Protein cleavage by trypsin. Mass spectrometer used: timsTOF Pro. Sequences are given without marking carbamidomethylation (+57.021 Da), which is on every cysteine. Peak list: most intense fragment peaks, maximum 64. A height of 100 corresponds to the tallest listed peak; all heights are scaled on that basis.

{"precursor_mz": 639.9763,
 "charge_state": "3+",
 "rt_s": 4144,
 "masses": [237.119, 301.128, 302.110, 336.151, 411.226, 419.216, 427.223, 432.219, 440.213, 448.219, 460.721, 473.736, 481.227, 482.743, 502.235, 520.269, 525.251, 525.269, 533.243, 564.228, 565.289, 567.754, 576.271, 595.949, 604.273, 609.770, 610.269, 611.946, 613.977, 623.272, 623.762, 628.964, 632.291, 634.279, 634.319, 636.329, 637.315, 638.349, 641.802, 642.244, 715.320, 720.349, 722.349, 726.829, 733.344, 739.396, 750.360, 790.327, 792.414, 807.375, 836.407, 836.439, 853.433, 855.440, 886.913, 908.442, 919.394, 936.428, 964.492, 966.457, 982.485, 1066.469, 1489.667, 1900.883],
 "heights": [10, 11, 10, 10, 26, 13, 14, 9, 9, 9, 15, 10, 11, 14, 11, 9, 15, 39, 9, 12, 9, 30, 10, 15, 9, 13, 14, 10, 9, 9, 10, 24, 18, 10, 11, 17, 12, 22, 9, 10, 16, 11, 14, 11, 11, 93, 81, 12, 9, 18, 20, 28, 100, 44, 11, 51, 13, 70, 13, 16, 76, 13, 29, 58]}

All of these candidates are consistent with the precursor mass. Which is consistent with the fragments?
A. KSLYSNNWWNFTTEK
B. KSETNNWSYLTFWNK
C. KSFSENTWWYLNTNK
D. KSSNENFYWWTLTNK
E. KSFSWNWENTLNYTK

E.

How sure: very strong
Fragment ions:
| m/z | ion |
|---|---|
| 301.13 | int(WN) |
| 411.23 | y3 |
| 427.22 | y7^2 |
| 432.22 | b4-H2O |
| 482.74 | y8-H2O^2 |
| 525.27 | y4 |
| 533.24 | b8^2 |
| 576.27 | y9-NH3^2 |
| 638.35 | y5 |
| 641.80 | y10^2 |
| 733.34 | b6-NH3 |
| 739.40 | y6 |
| 750.36 | b6 |
| 836.41 | y7-NH3 |
| 853.43 | y7 |
| 886.91 | y14-NH3^2 |
| 908.44 | a7 |
| 919.39 | b7-NH3 |
| 936.43 | b7 |
| 964.49 | y8-H2O |
| 982.49 | y8 |
| 1489.67 | b12-H2O |